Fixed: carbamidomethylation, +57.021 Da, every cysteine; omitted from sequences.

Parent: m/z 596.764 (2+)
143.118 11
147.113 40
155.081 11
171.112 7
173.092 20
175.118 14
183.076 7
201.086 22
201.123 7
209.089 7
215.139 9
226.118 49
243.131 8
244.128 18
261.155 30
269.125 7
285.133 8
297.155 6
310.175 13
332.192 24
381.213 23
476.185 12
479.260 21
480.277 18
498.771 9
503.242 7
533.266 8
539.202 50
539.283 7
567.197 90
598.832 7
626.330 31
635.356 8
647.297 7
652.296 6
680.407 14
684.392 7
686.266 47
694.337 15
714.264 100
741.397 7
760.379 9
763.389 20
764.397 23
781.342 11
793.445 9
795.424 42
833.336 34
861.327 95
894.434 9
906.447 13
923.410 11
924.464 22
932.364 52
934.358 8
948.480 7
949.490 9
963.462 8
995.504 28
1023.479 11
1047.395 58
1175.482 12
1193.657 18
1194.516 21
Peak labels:
y1 +K 147.113
y2 +N 261.155
y3 +A 332.192
y4 +F 479.260
y5 +F 626.330
y6 +H 763.389
y7 +C 923.410
b5 567.197
b6 +F 714.264
b7 +F 861.327
b8 +A 932.364
y2-NH3 244.128
a5 539.202
a6 686.266
a7 833.336
int. HFFA 503.242
Possible peptides:
1. (-17.03)-QGTCHFFANK, firm, 99%
Calculated mass: 1191.5131 Da | Cleavages seen: 7 of 9 | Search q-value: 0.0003 | From protein: Collagen alpha-4(IV) chain (COL4A4, P53420) | Species: Homo sapiens

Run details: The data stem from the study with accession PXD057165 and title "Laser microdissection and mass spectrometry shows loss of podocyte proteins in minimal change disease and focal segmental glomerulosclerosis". Source organism: Homo sapiens. The peptides result from digestion with trypsin. The mass spectrometer was Q Exactive.